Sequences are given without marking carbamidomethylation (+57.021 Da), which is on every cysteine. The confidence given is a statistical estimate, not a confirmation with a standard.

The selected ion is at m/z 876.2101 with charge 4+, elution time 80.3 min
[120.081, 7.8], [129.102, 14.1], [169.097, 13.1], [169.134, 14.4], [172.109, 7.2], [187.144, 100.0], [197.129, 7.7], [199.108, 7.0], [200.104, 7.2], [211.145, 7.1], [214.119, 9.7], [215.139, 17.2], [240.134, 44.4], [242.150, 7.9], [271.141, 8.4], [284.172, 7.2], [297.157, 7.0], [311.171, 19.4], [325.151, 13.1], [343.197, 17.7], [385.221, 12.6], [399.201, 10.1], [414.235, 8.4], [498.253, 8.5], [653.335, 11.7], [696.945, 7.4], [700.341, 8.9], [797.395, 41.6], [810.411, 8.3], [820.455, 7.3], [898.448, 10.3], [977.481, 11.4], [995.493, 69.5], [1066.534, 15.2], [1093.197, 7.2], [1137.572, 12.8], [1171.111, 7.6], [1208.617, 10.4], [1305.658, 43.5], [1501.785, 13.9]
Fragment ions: 120.081 [immonium F], 129.102 [y(1)-H2O], 169.097 [int(PA)], 172.109 [int(QA-CO)], 187.144 [a(2)], 197.129 [b(2)-H2O], 199.108 [int(PT)], 200.104 [int(QA)], 211.145 [int(LP)], 214.119 [int(AAA)], 215.139 [b(2)], 240.134 [int(PAA)], 242.150 [int(LQ)], 271.141 [int(QAA)], 284.172 [y(2)], 311.171 [int(PAAA)], 343.197 [b(3)], 385.221 [y(3)], 399.201 [y(6)^2], 414.235 [b(4)], 498.253 [y(8)^2], 653.335 [y(12)^2], 700.341 [y(5)], 797.395 [y(6)], 898.448 [y(7)], 977.481 [y(8)-H2O], 995.493 [y(8)], 1066.534 [y(9)], 1137.572 [y(10)], 1208.617 [y(11)], 1305.658 [y(12)], 1501.785 [y(14)]
Putative peptide: TLQAAAFLDFLWHNMKLPVPAAAPTPWETHK [high]
Modifications: none; Chemical formula: C166H245N41O41S; Calculated mass: 3500.8067 Da; Mass error: +1.3 ppm; Bonds covered: 14 of 30; Protein's organism: Homo sapiens; Measured neutral mass: 3500.811 Da

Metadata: Biological source: Homo sapiens. Sample conditions: clinical group: histologically normal; time: fetal; material: ovary; extract: basic reversed-phase peptide fractionation; method: basic reversed-phase fractionation, LTQ Orbitrap Elite; fraction: 04. Enzymatic digestion was performed using trypsin. Method used for fragmentation: HCD.